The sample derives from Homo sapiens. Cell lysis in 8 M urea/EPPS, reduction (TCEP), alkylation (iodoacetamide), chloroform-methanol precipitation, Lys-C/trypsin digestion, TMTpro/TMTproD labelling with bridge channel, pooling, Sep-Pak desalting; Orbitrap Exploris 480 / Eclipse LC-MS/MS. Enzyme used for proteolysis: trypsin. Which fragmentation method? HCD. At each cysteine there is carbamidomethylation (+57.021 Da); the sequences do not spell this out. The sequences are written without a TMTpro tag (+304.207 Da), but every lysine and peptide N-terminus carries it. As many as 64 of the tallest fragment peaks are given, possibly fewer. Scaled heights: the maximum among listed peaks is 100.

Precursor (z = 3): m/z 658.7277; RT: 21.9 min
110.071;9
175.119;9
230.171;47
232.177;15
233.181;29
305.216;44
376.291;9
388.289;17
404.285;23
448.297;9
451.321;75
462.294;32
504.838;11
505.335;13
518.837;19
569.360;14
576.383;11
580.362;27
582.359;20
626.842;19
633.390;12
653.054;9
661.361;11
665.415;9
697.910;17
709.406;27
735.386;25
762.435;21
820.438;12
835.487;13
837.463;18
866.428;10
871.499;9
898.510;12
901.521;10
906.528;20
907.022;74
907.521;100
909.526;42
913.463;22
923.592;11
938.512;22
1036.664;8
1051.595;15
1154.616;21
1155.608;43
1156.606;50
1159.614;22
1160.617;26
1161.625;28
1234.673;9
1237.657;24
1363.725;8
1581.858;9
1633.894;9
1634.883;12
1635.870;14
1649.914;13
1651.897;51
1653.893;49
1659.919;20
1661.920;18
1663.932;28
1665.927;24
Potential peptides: {"KGELTQEEK": "99%"}
Calculated mass: 1973.1615 Da
Error: -0.1 ppm
Matched intensity: 27%
From protein: Ankyrin repeat and MYND domain-containing protein 2 (ANKMY2, Q8IV38)
Organism: Homo sapiens
Order not shown by the fragments: G2-E3
Identified fragments: 451.32 [y1 +K], 580.36 [y2 +E], 709.41 [y3 +E], 837.46 [y4 +Q], 938.51 [y5 +T], 1051.60 [y6 +L], 1237.66 [y8 +GE], 462.29 [b3^2 +KGE], 1036.66 [b4 +L], 518.84 [b4^2], 569.36 [b5^2 +T], 633.39 [b6^2 +Q], 697.91 [b7^2 +E], 762.44 [b8^2 +E], 820.44 [y4-NH3], 653.05 [precursor-NH3^3], 305.22 [cleaved tag]